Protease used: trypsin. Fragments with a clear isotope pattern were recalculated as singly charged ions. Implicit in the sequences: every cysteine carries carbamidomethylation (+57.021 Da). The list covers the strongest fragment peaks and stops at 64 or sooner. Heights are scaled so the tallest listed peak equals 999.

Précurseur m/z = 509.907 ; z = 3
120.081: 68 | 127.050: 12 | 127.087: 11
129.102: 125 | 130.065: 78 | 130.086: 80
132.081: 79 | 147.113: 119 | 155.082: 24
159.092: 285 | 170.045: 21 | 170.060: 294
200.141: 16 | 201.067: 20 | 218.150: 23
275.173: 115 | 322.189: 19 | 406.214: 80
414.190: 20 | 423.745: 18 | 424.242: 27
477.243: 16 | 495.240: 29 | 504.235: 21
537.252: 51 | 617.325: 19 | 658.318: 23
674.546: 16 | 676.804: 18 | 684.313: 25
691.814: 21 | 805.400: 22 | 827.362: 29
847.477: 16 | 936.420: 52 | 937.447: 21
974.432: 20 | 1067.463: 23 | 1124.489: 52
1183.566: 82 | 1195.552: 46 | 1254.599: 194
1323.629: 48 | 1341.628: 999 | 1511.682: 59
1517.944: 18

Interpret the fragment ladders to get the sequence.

The uncharged mass of the precursor at m/z 509.907 (3+) is 1526.699 Da.

y ions read from the C-terminal end; the starting point is water plus a proton (19.018):
y1 147.113: +128.095 = K
y2 218.150: +71.037 = A
y3 275.173: +57.023 = G
y4 406.214: +131.041 = M
y5 537.252: +131.038 = M
y6 684.313: +147.061 = F
y ion 1183.566: +499.253 = a gap that this step does not resolve
y ion 1254.599: +71.033 = A
y ion 1341.628: +87.029 = S
Step from the last y ion to MH+: 186.08 = W

The steps fix WSA(499.253 Da)FMMGAK, where a mass stands for residues that they leave open.

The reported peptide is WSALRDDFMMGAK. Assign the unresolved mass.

499.253: LRDD, 499.239 by calculation
Whole peptide: calculated 1526.701 Da, measured 1526.699.

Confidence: very strong
Fragment ions: imm. F at 120.08, y1-H2O at 129.10, y1-NH3 at 130.09, y1 at 147.11, imm. W at 159.09, y2-H2O at 200.14, y2 at 218.15, y3 at 275.17, y4 at 406.21, b7-NH3(2+) at 414.19, precursor-NH3(3+) at 504.24, y5 at 537.25, y6 at 684.31, b7-NH3 at 827.36, b8-NH3 at 974.43, y10 at 1183.57, y11 at 1254.60, y12-H2O at 1323.63, y12 at 1341.63